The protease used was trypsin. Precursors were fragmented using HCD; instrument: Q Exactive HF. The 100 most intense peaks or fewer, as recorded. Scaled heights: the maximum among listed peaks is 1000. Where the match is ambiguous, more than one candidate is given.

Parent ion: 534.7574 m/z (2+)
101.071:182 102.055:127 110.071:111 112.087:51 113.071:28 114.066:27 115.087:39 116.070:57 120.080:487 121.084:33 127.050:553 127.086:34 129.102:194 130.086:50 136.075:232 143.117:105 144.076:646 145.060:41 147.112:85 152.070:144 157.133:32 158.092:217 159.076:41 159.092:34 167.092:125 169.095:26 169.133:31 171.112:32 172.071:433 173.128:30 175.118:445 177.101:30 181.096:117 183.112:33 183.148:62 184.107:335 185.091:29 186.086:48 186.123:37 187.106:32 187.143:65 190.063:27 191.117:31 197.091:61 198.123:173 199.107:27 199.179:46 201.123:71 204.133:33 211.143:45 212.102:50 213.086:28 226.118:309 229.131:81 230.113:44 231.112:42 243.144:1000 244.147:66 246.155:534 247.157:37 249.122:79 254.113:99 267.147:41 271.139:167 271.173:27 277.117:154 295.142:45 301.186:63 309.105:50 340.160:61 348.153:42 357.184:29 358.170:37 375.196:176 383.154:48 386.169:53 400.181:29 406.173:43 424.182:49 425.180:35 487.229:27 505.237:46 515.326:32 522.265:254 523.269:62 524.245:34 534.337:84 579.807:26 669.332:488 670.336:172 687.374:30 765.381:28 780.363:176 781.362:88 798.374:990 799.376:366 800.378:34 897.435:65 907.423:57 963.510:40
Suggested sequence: [Carbamidomethyl]-NVEFFEAR
Posterior probability: 90%
Alternatives: n/a
Elemental formula: C48H69N13O15
Share of listed intensity explained: 63%
Bonds covered: 7 of 7
Residues whose order the peaks leave open: none
Fragment assignments:
102.055: Imm-E
112.087: Imm-R-NH3
120.080: Imm-F
121.084: Imm-F isotope
144.076: a1+
158.092: y1-NH3+
172.071: b1+
175.118: y1+
229.131: y2-NH3+
243.144: a2+
244.147: a2+ isotope
246.155: y2+
247.157: y2+ isotope
249.122: int. EF-CO
254.113: b2-NH3+
267.147: int. FF-CO
271.139: b2+
277.117: int. EF
295.142: int. FF
348.153: int. FEA
357.184: y3-H2O+
358.170: y3-NH3+
375.196: y3+
383.154: b3-NH3+
400.181: b3+
406.173: int. EFF-H2O
424.182: int. EFF
505.237: y4-NH3+
522.265: y4+
523.269: y4+ isotope
669.332: y5+
670.336: y5+ isotope
780.363: y6-H2O+
781.362: y6-H2O+ isotope
798.374: y6+
799.376: y6+ isotope
800.378: y6+ 2nd isotope
897.435: y7+